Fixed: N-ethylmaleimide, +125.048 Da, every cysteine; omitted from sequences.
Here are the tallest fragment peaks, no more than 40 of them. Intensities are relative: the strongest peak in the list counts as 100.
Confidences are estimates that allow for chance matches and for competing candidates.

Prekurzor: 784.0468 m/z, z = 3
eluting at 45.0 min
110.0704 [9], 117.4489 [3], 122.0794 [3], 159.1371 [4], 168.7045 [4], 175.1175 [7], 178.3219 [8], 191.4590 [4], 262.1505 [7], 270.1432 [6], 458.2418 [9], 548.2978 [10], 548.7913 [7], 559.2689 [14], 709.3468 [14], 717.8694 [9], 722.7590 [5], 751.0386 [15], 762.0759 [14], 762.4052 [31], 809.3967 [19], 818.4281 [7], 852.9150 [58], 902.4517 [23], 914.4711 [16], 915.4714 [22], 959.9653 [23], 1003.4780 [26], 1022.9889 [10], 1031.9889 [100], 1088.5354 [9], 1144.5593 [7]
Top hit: SSIGSDVSSINSVPENRPGYER
Match confidence: fairly high, 90%
Not ruled out: n/a
Chemical formula: C97H156N30O38
Calculated mass: 2349.1197 Da
Mass error: -0.5 ppm
Fragment assignments:
175.12 → y(1)
559.27 → y(9)^2+
709.35 → y(12)^2+
809.40 → y(14)^2+
852.92 → y(15)^2+
902.45 → y(16)^2+
959.97 → y(17)^2+
1003.48 → y(18)^2+
1031.99 → y(19)^2+
1088.54 → y(20)^2+
1022.99 → y(19)-H2O^2+
270.14 → b(3)-H2O

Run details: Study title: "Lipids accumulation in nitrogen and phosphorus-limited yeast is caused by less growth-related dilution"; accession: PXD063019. Species in the dataset: Yarrowia lipolytica and Rhodotorula toruloides. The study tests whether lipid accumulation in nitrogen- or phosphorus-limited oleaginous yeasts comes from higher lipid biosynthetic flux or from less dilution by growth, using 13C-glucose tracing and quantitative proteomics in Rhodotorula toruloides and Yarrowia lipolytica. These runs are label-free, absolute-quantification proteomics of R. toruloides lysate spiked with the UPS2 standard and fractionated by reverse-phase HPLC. enzyme=trypsin. The peptide ions were fragmented by HCD.